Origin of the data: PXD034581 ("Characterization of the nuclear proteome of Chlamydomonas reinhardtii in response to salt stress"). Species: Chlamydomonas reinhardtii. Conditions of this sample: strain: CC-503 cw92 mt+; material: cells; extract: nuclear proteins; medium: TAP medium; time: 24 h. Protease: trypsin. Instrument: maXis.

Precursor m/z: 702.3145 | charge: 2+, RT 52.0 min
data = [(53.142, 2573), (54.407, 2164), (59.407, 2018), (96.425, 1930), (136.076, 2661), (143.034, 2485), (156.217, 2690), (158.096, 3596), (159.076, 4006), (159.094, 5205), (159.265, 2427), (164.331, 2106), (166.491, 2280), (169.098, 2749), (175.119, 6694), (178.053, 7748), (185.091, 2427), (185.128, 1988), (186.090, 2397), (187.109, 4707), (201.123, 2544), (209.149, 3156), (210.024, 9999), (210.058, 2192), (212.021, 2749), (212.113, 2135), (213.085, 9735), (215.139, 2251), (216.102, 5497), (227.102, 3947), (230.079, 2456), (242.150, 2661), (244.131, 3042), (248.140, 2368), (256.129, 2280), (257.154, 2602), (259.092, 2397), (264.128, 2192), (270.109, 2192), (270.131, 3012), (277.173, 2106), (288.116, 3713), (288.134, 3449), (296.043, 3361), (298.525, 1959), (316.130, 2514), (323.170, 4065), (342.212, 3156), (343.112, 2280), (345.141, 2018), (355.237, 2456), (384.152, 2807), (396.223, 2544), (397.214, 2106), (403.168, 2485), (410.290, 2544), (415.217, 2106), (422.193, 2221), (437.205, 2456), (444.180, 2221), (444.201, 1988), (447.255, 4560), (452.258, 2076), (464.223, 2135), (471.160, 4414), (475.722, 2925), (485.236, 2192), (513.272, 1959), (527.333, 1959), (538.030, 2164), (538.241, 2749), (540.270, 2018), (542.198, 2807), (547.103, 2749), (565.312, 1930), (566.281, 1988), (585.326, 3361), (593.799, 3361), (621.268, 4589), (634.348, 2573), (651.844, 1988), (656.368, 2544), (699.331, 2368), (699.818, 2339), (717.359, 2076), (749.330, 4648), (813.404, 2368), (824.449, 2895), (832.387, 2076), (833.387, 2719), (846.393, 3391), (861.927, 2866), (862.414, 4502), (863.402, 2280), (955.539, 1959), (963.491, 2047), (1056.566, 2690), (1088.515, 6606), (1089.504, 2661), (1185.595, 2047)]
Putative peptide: WEAGQVAGWEDR
Est. probability: 85%
Not ruled out: none
Modified residues: none
Mass error: -8.6 ppm
Share of listed intensity explained: 10%
From protein: Splicing factor 3a, subunit 3 (CHLRE_06g297750v5, A0A2K3DQQ7)
Taxon: Chlamydomonas reinhardtii
Order taken from the database: W1-E2, A3-G4, V6-D11
Fragment ions:
159.094: immonium W
175.119: y1
288.134: a2
316.130: b2
444.180: b4
832.387: y7
1088.515: y10